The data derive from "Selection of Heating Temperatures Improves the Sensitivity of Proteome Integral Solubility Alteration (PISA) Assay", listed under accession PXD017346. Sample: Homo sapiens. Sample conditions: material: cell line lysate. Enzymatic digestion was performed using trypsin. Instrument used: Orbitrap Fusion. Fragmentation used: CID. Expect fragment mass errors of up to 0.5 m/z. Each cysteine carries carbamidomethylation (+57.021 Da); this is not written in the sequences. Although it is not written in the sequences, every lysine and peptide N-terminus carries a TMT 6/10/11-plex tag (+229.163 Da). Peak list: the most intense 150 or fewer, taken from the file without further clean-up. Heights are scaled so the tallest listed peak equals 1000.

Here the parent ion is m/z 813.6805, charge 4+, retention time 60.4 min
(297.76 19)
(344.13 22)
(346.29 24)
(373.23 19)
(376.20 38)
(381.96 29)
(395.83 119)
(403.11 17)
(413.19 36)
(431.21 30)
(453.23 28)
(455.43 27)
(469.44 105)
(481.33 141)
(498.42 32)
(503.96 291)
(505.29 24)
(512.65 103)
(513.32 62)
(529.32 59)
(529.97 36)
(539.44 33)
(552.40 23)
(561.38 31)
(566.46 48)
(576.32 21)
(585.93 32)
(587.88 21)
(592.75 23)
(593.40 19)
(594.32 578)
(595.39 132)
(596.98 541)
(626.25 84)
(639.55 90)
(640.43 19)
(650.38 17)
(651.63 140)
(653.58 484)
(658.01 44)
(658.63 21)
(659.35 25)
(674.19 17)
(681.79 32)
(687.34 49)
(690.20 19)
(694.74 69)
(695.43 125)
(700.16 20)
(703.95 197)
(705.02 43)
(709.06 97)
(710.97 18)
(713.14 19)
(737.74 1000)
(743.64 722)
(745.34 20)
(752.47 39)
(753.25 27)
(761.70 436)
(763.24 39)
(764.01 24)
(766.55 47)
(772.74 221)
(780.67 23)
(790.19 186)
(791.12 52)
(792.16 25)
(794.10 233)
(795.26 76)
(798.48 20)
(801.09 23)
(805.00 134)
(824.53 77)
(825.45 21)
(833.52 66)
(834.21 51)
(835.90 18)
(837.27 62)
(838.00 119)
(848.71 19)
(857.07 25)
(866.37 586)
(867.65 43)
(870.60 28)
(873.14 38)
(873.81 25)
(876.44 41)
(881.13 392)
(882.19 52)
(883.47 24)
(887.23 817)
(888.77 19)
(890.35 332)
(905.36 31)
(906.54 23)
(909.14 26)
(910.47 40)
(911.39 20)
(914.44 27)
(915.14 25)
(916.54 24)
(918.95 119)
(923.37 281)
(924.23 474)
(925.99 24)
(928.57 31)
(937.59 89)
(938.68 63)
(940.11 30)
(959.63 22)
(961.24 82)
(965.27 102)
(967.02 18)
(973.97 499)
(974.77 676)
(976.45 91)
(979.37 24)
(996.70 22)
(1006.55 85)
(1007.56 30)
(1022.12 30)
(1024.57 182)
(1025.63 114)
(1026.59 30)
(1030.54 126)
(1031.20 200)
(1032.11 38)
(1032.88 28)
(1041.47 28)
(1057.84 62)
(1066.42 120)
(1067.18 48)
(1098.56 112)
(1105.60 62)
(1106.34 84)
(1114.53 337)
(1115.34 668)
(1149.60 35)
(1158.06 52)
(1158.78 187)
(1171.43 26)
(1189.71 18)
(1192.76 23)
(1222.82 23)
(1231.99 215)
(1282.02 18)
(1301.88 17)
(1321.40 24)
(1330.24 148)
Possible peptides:
1. NHIPVFSPALTDGSLGDMIFFHSYK	99%
Chemical formula: C146[13C]8H229N33[15N]2O40S | Calculated monoisotopic mass: 3250.6891 Da | Error: +1.2 ppm | Backbone bonds with an ion: 21 of 24 | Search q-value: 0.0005 | From protein: Deoxyhypusine synthase (DHPS, P49366) | Neutral mass: 3250.693 Da
Peaks accounted for: y(1) 376.20; y(2) 539.44; y(3) 626.25; y(5) 910.47; y(8)++ 651.63; y(9)++ 709.06; y(11)++ 794.10; y(13)++ 866.37; y(14)++ 923.37; y(15)++ 973.97; y(16)++ 1030.54; y(17)++ 1066.42; y(18)++ 1114.53; y(18)+++ 743.64; y(19)+++ 772.74; y(20)++ 1231.99; y(22)+++ 887.23; b(1) 344.13; b(2) 481.33; b(3) 594.32; b(5)++ 395.83; b(6) 937.59; b(6)++ 469.44; b(7) 1024.57; b(7)++ 512.65; b(9) 1192.76; b(9)++ 596.98; b(10)++ 653.58; b(11)++ 703.95; b(12)++ 761.70; b(13)++ 790.19; b(15)++ 890.35; b(17)++ 976.45; b(19)++ 1098.56; b(7)-H2O 1006.55; a(2) 453.23; b(3) M+1 595.39; y(5) M+1 911.39; b(6) M+1 938.68; b(7) M+1 1025.63